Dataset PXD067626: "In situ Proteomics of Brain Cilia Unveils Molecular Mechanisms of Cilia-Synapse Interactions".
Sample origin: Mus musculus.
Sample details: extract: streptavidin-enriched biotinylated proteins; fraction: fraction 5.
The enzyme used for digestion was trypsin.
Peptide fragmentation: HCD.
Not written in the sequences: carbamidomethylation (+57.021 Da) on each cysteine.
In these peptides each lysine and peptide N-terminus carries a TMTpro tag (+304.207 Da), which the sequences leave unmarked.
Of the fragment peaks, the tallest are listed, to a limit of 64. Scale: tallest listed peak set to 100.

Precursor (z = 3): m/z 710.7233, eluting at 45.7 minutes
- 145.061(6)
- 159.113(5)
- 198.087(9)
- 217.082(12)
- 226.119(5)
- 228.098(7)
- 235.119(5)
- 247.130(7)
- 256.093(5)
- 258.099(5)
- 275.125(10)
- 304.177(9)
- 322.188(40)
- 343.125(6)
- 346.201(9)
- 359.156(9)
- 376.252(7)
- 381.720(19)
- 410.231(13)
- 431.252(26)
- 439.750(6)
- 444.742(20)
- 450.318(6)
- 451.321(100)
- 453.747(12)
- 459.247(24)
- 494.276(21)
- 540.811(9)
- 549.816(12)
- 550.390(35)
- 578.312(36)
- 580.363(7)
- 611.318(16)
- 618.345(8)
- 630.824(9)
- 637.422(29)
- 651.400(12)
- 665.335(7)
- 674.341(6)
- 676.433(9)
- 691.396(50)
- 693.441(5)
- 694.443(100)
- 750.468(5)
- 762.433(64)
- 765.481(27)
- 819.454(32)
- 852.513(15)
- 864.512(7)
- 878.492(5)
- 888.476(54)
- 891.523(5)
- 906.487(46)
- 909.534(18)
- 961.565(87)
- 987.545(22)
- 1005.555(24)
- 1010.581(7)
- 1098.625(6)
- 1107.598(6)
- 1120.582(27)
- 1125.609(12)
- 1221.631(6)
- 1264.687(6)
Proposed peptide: ASDLAGSVDTGSAGSVK [confident, 99%]
Modifications: only the fixed ones
Mass error: +0.9 ppm
Explained intensity: 62%
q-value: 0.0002
Neutral mass: 2129.148 Da
Stretches of unproven order: S2-D3
Peaks accounted for:
- 145.061(6) internal GS
- 159.113(5) ?
- 198.087(9) ?
- 217.082(12) internal DT
- 226.119(5) ?
- 228.098(7) ?
- 235.119(5) ?
- 247.130(7) ?
- 256.093(5) ?
- 258.099(5) ?
- 275.125(10) ?
- 304.177(9) ?
- 322.188(40) ?
- 343.125(6) ?
- 346.201(9) ?
- 359.156(9) internal GSVD
- 376.252(7) b(1)
- 381.720(19) ?
- 410.231(13) ?
- 431.252(26) ?
- 439.750(6) ?
- 444.742(20) ?
- 450.318(6) ?
- 451.321(100) y(1)
- 453.747(12) ?
- 459.247(24) ?
- 494.276(21) ?
- 540.811(9) ?
- 549.816(12) ?
- 550.390(35) y(2)
- 578.312(36) b(3)
- 580.363(7) ?
- 611.318(16) ?
- 618.345(8) ?
- 630.824(9) ?
- 637.422(29) y(3)
- 651.400(12) ?
- 665.335(7) ?
- 674.341(6) ?
- 676.433(9) y(4)-H2O
- 691.396(50) b(4)
- 693.441(5) ?
- 694.443(100) y(4)
- 750.468(5) ?
- 762.433(64) b(5)
- 765.481(27) y(5)
- 819.454(32) b(6)
- 852.513(15) y(6)
- 864.512(7) ?
- 878.492(5) a(7)
- 888.476(54) b(7)-H2O
- 891.523(5) y(7)-H2O
- 906.487(46) b(7)
- 909.534(18) y(7)
- 961.565(87) ?
- 987.545(22) b(8)-H2O
- 1005.555(24) b(8)
- 1010.581(7) y(8)
- 1098.625(6) ?
- 1107.598(6) y(9)-H2O
- 1120.582(27) b(9)
- 1125.609(12) y(9)
- 1221.631(6) b(10)
- 1264.687(6) ?